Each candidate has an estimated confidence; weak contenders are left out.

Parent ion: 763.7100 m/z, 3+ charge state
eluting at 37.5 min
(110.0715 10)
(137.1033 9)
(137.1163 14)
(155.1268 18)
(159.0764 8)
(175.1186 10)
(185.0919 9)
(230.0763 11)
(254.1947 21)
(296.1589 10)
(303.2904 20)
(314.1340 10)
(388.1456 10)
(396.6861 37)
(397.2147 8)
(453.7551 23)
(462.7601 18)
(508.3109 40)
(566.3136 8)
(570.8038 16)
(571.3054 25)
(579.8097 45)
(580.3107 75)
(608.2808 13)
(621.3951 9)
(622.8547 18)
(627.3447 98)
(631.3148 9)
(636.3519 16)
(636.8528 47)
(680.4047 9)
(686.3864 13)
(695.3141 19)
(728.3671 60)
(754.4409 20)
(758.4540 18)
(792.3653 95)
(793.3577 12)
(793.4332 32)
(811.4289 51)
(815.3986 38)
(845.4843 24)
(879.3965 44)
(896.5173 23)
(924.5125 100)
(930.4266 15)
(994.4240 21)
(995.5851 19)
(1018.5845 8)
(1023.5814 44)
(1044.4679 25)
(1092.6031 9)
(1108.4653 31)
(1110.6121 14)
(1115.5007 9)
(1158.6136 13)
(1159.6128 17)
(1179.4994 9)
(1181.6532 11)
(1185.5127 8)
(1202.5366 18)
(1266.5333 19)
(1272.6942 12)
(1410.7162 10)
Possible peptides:
#1 LRELDPSLVSANDSPSGM[+15.9949]QTR: 99%
Modified residues: oxidation on M18
Calculated monoisotopic mass: 2288.1067 Da
Explained intensity: 61%
Bond coverage: 12 of 20
Protein's organism: Homo sapiens
Neutral mass: 2288.108 Da
Residues the ladder does not order: L1-D5, P6-S7, G17-T20
Assigned peaks: y1 +R (175.1186), y5 (608.2808), y6 +S (695.3141), y7 +P (792.3653), y7^2 (396.6861), y8 +S (879.3965), y9 +D (994.4240), y10 +N (1108.4653), y11 +A (1179.4994), y12 +S (1266.5333), b5 (627.3447), b7 +PS (811.4289), b8 +L (924.5125), b8^2 (462.7601), b9 +V (1023.5814), b10 +S (1110.6121), b11 +A (1181.6532), b13 +ND (1410.7162), y6-CH4SO (631.3148), y7-CH4SO (728.3671), y8-CH4SO (815.3986), y9-CH4SO (930.4266), y10-CH4SO (1044.4679), y11-CH4SO (1115.5007), y12-CH4SO (1202.5366), b7-H2O^2 (397.2147), b8-H2O^2 (453.7551), b10-H2O (1092.6031), a8 (896.5173), a9 (995.5851), int SA (159.0764), int PS (185.0919), int ND (230.0763), int SAND (388.1456)

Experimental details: Derived from Homo sapiens. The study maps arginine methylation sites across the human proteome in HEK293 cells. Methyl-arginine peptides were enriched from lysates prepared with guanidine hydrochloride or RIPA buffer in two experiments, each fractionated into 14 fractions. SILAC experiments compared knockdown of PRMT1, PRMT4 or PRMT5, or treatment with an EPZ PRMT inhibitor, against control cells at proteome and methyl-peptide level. Recorded for this sample: strain: HEK293; material: cells; extract: total proteome; method: SILAC labelling; fraction: 14. Digestion enzyme: trypsin. Fragmentation mode: HCD.